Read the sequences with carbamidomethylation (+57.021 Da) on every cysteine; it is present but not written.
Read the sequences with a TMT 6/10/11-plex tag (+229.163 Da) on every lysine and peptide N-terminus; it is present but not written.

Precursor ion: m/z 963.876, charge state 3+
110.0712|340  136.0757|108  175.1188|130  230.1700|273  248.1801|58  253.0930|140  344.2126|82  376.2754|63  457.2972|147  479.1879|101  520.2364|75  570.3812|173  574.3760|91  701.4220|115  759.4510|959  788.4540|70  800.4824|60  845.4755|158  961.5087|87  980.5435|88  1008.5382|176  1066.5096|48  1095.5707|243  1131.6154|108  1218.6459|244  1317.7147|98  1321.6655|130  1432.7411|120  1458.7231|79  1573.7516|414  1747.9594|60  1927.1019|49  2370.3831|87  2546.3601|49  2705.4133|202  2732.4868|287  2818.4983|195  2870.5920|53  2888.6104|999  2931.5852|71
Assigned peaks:
  175.1188 y1
  230.1700 tag ion
  520.2364 y4
  2370.3831 b16
Candidate: LATALQKLEEAEKAADESER
Estimated probability: 60%

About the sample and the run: Sample from Homo sapiens. Sample conditions: material: esophageal biopsy; multiplexed: Barrett's esophagus, paired adjacent normal and non-Barrett's control biopsies. Digestion of the proteins employed trypsin. Note that the instrument was Q Exactive HF-X. Fragment m/z values are singly charged equivalents where a charge could be assigned, and as recorded otherwise.